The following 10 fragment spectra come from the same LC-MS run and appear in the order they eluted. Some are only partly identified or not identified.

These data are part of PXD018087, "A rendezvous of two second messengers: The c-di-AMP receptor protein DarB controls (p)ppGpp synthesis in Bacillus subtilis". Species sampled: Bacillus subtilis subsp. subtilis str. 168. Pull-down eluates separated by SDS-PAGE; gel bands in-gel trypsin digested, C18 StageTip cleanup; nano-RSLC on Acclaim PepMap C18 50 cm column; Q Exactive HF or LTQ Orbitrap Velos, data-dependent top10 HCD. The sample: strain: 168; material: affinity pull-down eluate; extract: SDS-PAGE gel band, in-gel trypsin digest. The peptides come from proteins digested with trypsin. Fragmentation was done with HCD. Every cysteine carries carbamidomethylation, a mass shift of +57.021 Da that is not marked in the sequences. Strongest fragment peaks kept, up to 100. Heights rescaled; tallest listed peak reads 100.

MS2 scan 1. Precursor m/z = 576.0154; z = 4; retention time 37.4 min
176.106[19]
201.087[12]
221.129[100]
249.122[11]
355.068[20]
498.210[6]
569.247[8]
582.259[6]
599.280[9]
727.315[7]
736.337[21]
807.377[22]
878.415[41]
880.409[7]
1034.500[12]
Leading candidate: TFEM(ox)HEIAEYGVAAHW(diox)AYK (very weak, 35%)
Peak labels: 599.28 [y4]; 736.34 [y5]; 807.38 [y6]; 878.42 [y7]; 1034.50 [y9]; 249.12 [b2]; 582.26 [y4-17]; 880.41 [y15-17^2]; 221.13 [a2]; 201.09 [internal AE]; 498.21 [internal AAHW(diox)]

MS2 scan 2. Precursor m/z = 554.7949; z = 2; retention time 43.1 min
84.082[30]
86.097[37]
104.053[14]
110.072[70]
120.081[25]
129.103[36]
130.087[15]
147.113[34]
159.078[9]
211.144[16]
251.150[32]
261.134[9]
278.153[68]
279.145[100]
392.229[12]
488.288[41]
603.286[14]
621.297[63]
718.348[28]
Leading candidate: (fo)-LHINDPIMK (strong, 90%)
Bond coverage: 6 of 8 | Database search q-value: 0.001 | Order not shown by the fragments: L1-H2, N4-D5
Peak labels: 147.11 [y1]; 278.15 [y2]; 488.29 [y4]; 279.15 [b2]; 392.23 [b3]; 621.30 [b5]; 718.35 [b6]; 129.10 [y1-18]; 130.09 [y1-17]; 261.13 [b2-18]; 603.29 [b5-18]; 251.15 [a2]; 211.14 [internal PI]; 84.08 [imm. K-17]; 86.10 [imm. L/I]; 104.05 [imm. M]; 110.07 [imm. H]

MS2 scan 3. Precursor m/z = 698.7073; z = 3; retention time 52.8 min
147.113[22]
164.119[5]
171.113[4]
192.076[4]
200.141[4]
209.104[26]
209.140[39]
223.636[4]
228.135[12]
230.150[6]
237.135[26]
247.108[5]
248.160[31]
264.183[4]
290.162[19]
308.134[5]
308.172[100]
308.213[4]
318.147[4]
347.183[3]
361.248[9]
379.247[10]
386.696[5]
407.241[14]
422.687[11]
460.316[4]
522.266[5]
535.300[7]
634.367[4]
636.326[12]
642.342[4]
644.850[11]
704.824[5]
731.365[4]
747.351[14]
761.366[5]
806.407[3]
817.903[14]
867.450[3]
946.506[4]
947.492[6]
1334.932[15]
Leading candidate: unassigned

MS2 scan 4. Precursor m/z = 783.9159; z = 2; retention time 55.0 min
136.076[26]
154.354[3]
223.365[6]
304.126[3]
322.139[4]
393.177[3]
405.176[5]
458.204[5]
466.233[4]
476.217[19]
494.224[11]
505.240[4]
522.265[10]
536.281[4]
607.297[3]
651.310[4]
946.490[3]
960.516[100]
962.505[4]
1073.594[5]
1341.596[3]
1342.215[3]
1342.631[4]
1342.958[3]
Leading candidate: no confident match

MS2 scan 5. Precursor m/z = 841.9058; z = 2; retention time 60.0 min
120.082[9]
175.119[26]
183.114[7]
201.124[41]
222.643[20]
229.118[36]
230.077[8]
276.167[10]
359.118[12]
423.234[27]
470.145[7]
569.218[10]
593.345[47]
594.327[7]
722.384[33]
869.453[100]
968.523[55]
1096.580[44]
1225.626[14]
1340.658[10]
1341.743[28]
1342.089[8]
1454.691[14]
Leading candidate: VENDEQVFEGIFTR (very strong, 99%)
Bond coverage: 11 of 13 | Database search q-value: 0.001 | Order not shown by the fragments: V1-E2, G10-I11
Peak labels: 175.12 [y1]; 276.17 [y2]; 423.23 [y3]; 593.35 [y5]; 722.38 [y6]; 869.45 [y7]; 968.52 [y8]; 1096.58 [y9]; 1225.63 [y10]; 1340.66 [y11]; 1454.69 [y12]; 229.12 [b2]; 569.22 [b5-18]; 201.12 [a2]; 230.08 [internal ND]; 359.12 [internal END]; 120.08 [imm. F]

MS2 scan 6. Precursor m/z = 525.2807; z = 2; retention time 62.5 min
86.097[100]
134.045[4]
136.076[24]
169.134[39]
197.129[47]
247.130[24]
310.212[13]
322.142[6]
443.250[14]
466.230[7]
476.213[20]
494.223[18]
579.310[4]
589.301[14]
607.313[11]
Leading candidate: TGYTAIPVLD (very strong, 99%)
Bond coverage: 5 of 9 | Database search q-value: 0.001 | Order not shown by the fragments: T1-Y3, T4-A5, P7-V8
Peak labels: 134.05 [y1]; 247.13 [y2]; 443.25 [y4]; 322.14 [b3]; 494.22 [b5]; 607.31 [b6]; 476.21 [b5-18]; 589.30 [b6-18]; 466.23 [a5]; 169.13 [internal PV-28]; 197.13 [internal PV]; 310.21 [internal IPV]; 86.10 [imm. L/I]; 136.08 [imm. Y]

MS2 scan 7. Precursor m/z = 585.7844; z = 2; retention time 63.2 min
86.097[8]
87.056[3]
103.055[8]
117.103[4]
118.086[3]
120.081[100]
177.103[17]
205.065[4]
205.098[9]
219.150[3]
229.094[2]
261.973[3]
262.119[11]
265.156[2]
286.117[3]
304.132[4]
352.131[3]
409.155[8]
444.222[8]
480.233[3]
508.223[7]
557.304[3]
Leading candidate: GFGM(ox)VINNGFV (very strong, 99%)
Bond coverage: 6 of 10 | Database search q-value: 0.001 | Order not shown by the fragments: G1-F2, I6-G9
Peak labels: 118.09 [y1]; 265.16 [y2]; 205.10 [b2]; 262.12 [b3]; 409.16 [b4]; 508.22 [b5]; 444.22 [b5-64]; 177.10 [a2]; 205.07 [internal GM(ox)]; 229.09 [internal NN]; 286.12 [internal NNG]; 304.13 [internal GM(ox)V]; 352.13 [internal FGM(ox)]; 86.10 [imm. L/I]; 87.06 [imm. N]; 120.08 [imm. F]

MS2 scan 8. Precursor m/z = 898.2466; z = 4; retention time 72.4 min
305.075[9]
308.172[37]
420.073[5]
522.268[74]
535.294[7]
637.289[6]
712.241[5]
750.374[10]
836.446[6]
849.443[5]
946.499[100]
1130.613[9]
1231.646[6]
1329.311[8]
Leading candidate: VAHVQVGNNLEHALLVLTKTGYTAIPVLDPSYR at M+1 (moderate, 80%); VAHVQVGN(deam)NLEHALLVLTKTGYTAIPVLDPSYR (very weak, 5%)
The extra dalton could be deamidation or an isotope peak.
Peak labels, assuming the first: 522.27 [y4]; 637.29 [y5]; 750.37 [y6]; 849.44 [y7]; 946.50 [y8]; 1130.61 [y10]; 1231.65 [y11]; 308.17 [b3]; 535.29 [b5]

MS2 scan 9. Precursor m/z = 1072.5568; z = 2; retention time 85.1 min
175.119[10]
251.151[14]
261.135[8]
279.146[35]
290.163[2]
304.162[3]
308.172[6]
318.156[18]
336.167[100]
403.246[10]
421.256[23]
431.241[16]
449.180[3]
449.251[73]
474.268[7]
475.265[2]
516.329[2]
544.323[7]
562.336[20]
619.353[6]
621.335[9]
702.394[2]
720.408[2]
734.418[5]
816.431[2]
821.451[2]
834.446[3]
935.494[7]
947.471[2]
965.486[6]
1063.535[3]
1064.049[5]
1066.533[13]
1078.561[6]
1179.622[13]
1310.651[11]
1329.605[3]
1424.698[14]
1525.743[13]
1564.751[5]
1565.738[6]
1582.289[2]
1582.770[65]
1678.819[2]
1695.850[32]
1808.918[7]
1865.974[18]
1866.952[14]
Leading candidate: (fo)-LHGLIGTNMIMNSIFGLER (strong, 90%)
Bond coverage: 16 of 18 | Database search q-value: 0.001 | Order not shown by the fragments: L1-H2, G16-L17
Peak labels: 175.12 [y1]; 304.16 [y2]; 474.27 [y4]; 621.34 [y5]; 734.42 [y6]; 821.45 [y7]; 935.49 [y8]; 1066.53 [y9]; 1179.62 [y10]; 1310.65 [y11]; 1424.70 [y12]; 1525.74 [y13]; 1582.77 [y14]; 1695.85 [y15]; 1808.92 [y16]; 1865.97 [y17]; 279.15 [b2]; 336.17 [b3]; 449.25 [b4]; 562.34 [b5]; 619.35 [b6]; 720.41 [b7]; 834.45 [b8]; 965.49 [b9]; 1078.56 [b10]; 1564.75 [y14-18]; 1565.74 [y14-17]; 1678.82 [y15-17]; 261.14 [b2-18]; 318.16 [b3-18]; 431.24 [b4-18]; 544.32 [b5-18]; 702.39 [b7-18]; 816.43 [b8-18]; 947.47 [b9-18]; 251.15 [a2]; 308.17 [a3]; 421.26 [a4]; 1063.54 [parent-18^2]; 1064.05 [parent-17^2]

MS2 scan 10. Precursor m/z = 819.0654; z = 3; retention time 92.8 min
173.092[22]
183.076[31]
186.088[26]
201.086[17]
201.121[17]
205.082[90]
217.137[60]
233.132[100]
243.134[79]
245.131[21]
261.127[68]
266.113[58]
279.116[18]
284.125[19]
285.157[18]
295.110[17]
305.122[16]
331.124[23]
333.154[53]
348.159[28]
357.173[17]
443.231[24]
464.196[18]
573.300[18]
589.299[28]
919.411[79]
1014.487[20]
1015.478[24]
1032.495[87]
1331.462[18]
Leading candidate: M(ox)ISLQSDQLLEATVGQFMIEAD (strong, 90%)
Bond coverage: 6 of 21 | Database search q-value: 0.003 | Order not shown by the fragments: M1-I2, L4-Q5, S6-Q8, L10-E20, A21-D22
Peak labels: 205.08 [y2]; 261.13 [b2]; 348.16 [b3]; 589.30 [b5]; 919.41 [b8]; 1032.50 [b9]; 443.23 [b4-18]; 1014.49 [b9-18]; 1015.48 [b9-17]; 233.13 [a2]; 173.09 [internal AT]; 183.08 [internal EA-18]; 186.09 [internal GQ]; 201.09 [internal EA]; 201.12 [internal IS]; 217.14 [internal MI-28]; 243.13 [internal LE]; 245.13 [internal MI]; 279.12 [internal FM]; 285.16 [internal VGQ]; 331.12 [internal QSD]; 333.15 [internal GQF]; 464.20 [internal GQFM]